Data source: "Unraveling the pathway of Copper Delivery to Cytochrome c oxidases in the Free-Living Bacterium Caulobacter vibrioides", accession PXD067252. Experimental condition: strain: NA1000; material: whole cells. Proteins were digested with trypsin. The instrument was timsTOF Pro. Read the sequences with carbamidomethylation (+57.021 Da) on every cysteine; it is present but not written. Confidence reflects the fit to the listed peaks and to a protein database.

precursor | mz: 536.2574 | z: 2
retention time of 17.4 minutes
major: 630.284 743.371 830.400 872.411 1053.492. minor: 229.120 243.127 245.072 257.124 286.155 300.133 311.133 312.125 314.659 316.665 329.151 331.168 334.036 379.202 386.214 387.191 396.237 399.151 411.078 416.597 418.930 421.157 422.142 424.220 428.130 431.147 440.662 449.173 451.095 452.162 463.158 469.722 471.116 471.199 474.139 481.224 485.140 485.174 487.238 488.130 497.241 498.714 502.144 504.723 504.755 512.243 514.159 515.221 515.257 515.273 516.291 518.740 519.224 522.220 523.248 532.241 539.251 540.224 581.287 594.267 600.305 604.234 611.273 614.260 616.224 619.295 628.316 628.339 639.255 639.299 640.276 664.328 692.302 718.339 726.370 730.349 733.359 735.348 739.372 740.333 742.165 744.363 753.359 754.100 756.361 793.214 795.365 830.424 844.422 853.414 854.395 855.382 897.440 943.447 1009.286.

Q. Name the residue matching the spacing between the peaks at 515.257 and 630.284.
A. The spacing of 115.027 matches aspartate (D), whose residue mass is 115.027.

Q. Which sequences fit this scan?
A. {"QAELDENRP": "99%"}

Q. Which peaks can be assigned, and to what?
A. b3-H2O 311.133, y3 386.214, b4-H2O 424.220, b8-H2O^2+ 469.722, int DENR 515.221, y4 515.257, b5-H2O 539.251, y5 630.284, y6 743.371, y7-H2O 854.395, y7-NH3 855.382, y7 872.411, y8 943.447

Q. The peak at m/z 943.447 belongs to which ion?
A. The ion y8 gives the peak at m/z 943.447; it corresponds to the last 8 residues (AELDENRP), charge 1+.

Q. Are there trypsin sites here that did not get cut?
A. There are none.

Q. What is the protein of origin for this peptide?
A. Heme exporter protein D (CCNA_03787, A0A0H3CE33), residues 47 to 55.